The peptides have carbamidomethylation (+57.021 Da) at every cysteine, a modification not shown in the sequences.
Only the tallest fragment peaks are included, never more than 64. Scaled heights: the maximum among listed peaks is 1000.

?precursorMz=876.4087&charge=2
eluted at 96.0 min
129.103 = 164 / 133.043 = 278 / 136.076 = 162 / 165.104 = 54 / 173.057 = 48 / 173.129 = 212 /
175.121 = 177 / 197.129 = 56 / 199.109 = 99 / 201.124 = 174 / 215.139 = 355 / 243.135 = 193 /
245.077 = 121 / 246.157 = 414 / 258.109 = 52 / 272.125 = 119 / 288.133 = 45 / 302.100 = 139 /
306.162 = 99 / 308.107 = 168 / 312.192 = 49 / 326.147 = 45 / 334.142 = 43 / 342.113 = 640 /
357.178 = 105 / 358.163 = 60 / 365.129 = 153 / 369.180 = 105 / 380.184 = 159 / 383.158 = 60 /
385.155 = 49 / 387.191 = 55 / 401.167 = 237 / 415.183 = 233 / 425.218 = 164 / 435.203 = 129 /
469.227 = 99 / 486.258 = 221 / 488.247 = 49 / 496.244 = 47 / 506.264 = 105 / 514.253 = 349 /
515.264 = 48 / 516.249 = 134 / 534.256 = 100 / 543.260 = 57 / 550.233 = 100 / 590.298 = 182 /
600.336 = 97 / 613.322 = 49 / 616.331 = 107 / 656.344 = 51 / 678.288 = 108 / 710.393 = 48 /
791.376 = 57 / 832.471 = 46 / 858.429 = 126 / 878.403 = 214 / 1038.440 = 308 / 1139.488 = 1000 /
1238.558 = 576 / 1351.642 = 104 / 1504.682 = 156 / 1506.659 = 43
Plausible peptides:
1. VGDELVTCSLQDEMR (0.99)
Molecular formula: C70H118N20O28S2 | Monoisotopic mass: 1750.7866 Da | Precursor error: +9.3 ppm | Share of listed intensity explained: 49% | Bond coverage: 12 of 14 | Protein match: Actin-interacting protein 1 (NEMVEDRAFT_v1g164461, A7RZB4) | Protein positions: 375-389 | Neutral mass: 1750.803 Da | Order taken from the database: V1-D3
Fragment annotation:
129.103	a2
133.043	immonium C(cam)
175.121	y1
272.125	b3
302.100	internal-GDE
306.162	y2
357.178	internal-LQD
358.163	internal-DEL
383.158	b4-H2O
401.167	b4
415.183	internal-GDEL
435.203	y3
486.258	a5
496.244	b5-H2O
514.253	b5
550.233	y4
613.322	b6
678.288	y5
791.376	y6
878.403	y7
1038.440	y8
1139.488	y9
1238.558	y10
1351.642	y11

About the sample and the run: The sample comes from Nematostella vectensis. Three female polyps per tube frozen in liquid nitrogen, lysed in 8 M urea/400 mM ammonium bicarbonate, centrifuged, BCA assay; 10 µg protein analysed by LC-MS/MS on Q Exactive Plus, label-free quantification, technical triplicates. Conditions of this sample: material: whole polyps (3 females pooled); strain: North Carolina population; treatment: control (20 °C, normal conditions). Peptides were generated by digestion with trypsin. Ions fragmented via HCD.